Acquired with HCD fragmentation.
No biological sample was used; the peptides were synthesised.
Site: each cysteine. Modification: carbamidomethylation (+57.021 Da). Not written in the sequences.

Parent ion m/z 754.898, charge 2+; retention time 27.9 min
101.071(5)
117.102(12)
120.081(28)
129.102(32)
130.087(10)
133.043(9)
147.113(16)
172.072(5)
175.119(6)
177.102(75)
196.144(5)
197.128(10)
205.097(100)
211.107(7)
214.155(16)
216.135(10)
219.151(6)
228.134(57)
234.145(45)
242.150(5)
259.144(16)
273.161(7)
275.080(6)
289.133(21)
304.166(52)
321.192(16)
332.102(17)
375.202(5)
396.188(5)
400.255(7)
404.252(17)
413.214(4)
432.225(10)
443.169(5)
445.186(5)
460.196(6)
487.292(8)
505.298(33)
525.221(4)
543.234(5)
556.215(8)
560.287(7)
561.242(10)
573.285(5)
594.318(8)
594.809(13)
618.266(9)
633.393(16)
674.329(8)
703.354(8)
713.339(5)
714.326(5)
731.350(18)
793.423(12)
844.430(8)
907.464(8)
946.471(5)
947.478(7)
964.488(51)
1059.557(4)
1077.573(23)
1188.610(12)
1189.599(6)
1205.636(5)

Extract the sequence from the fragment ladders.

The precursor has m/z 754.898 and charge 2+, which gives a neutral mass of 1507.781 Da.

y series from the C-terminal end, starting value H2O + H+ (19.018):
y1 147.113: +128.095 = K
y2 234.145: +87.032 = S
y4 404.252: +170.107 = possibly A + V, or G + L/I (order not shown)
y5 505.298: +101.046 = T
y6 633.393: +128.095 = K
y7 793.423: +160.030 = C(+57.02)
y8 907.464: +114.041 = N
y9 964.488: +57.024 = G
y10 1077.573: +113.085 = L/I
y11 1205.636: +128.063 = Q
Intact peptide (MH+) less the final y ion: 303.15 = possibly F + R, or M(+15.99) + R (order not shown)

Take a proton (1.007) as the start and read the b series from the N-terminus:
b2 205.097: +204.090 = possibly F + G (order not shown)
b3 304.166: +99.069 = V
b4 432.225: +128.059 = Q

Putting the steps together: [204.090 Da]VQLGNCKT[170.107 Da]SK. This is not a full sequence. Each L may be isoleucine.

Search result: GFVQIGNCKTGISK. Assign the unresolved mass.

- GF: calculated 204.090, observed 204.090
- GI: calculated 170.106, observed 170.107
Peptide mass: 1507.782 Da (calculated).

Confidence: secure
Assignments:
m/z 147.113: y1
m/z 234.145: y2
m/z 404.252: y4
m/z 505.298: y5
m/z 633.393: y6
m/z 793.423: y7
m/z 907.464: y8
m/z 964.488: y9
m/z 1077.573: y10
m/z 1205.636: y11
m/z 205.097: b2
m/z 304.166: b3
m/z 432.225: b4
m/z 129.102: y1-H2O
m/z 130.087: y1-NH3
m/z 216.135: y2-H2O
m/z 487.292: y5-H2O
m/z 946.471: y9-H2O
m/z 1059.557: y10-H2O
m/z 1188.610: y11-NH3
m/z 594.318: y11-H2O^2+
m/z 594.809: y11-NH3^2+
m/z 177.102: a2
m/z 172.072: int GN
m/z 214.155: int QI-CO
m/z 228.134: int VQ
m/z 242.150: int QI
m/z 275.080: int NC
m/z 289.133: int CK
m/z 332.102: int GNC
m/z 375.202: int FVQ
m/z 400.255: int KTGI
m/z 413.214: int QIGN
m/z 445.186: int IGNC
m/z 460.196: int GNCK
m/z 101.071: imm Q
m/z 120.081: imm F
m/z 133.043: imm C(cam)